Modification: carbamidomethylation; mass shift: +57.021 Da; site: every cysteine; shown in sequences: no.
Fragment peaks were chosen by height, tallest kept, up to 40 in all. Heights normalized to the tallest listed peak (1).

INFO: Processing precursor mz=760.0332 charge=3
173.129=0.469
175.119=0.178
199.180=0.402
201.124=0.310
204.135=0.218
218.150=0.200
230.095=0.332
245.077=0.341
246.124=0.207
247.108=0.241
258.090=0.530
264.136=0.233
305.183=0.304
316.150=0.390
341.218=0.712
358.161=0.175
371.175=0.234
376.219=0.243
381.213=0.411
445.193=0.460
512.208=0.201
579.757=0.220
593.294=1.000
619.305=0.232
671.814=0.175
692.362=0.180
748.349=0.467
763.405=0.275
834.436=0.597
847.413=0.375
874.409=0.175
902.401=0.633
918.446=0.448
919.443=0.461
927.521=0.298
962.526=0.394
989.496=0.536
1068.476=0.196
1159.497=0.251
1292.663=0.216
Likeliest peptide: QYEEGRGVPCIAAVEQDATGK (confidence 0.99)
Molecular formula: C95H152N28O35S | Backbone bonds with an ion: 10 of 20 | Protein: Ketol-acid reductoisomerase (NADP(+)) (ilvC, A0ABY6IF96) | Protein positions: 157-177 | Species: Streptomyces peucetius | Precursor neutral mass: 2277.078 Da
Interpreted peaks: 204.135 (y2+) | 305.183 (y3+) | 376.219 (y4+) | 246.124 (y5++) | 619.305 (y6+) | 748.349 (y7+) | 847.413 (y8+) | 918.446 (y9+) | 989.496 (y10+) | 919.443 (b8+) | 902.401 (b8-NH3+) | 1159.497 (b10-NH3+) | 579.757 (b10-H2O++) | 671.814 (b12-H2O++) | 264.136 (a2+) | 371.175 (internal PCI)

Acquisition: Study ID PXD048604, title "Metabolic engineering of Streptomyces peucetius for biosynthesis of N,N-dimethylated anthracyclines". Taxon: Streptomyces peucetius subsp. caesius. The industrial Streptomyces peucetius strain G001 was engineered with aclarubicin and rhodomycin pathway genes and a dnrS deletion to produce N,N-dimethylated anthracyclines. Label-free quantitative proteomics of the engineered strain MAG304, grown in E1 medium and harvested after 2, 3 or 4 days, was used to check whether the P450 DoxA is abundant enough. Proteins were proteolysed with trypsin. Acquisition: HCD on Q Exactive HF.